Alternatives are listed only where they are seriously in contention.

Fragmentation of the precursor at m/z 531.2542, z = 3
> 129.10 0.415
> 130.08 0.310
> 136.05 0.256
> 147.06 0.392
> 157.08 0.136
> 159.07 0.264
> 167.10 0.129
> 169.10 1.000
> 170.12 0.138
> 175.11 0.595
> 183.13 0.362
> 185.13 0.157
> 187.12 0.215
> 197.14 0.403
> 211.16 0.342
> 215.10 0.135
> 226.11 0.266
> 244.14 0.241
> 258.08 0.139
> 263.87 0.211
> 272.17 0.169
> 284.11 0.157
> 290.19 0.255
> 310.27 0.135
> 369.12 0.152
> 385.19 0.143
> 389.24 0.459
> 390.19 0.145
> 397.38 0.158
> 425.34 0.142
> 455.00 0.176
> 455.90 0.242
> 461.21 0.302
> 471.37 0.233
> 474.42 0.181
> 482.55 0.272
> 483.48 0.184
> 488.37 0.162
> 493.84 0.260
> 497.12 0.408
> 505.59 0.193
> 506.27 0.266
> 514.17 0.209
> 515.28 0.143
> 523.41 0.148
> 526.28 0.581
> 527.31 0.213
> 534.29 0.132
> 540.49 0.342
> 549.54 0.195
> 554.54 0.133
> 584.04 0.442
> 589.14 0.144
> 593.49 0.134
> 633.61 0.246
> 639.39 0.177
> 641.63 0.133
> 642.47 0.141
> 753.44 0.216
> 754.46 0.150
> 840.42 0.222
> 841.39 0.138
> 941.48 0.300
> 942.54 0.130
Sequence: LPVSSS[Phospho]TSNLHVDR
Reliability: 70%
Next best: LPVSS[Phospho]STSNLHVDR [15%]; LPVS[Phospho]SSTSNLHVDR [10%]
The doubt is over which residue is modified.
From protein: Tetratricopeptide repeat protein 7B (Ttc7b, E9Q6P5) | Location: 155-168 | Protein's organism: Mus musculus | Measured neutral mass: 1590.741 Da
Ions assigned (best match): 157.08: y1-18; 175.11: y1; 183.13: a2; 211.16: b2; 263.87: y4^2+; 272.17: y2-18; 290.19: y2; 310.27: b3; 389.24: y3; 390.19: y3 M+1; 397.38: b4; 461.21: y12^3+ or y13-98^3+; 471.37: y8^2+; 526.28: y4; 527.31: y4 M+1; 639.39: y5; 753.44: y6; 840.42: y7; 841.39: y7 M+1; 941.48: y8; 942.54: y8 M+1

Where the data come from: Sample source (organism): Mus musculus. Analysis was carried out on Orbitrap Fusion Lumos. MS2 resolution: low (0.5 m/z tolerance).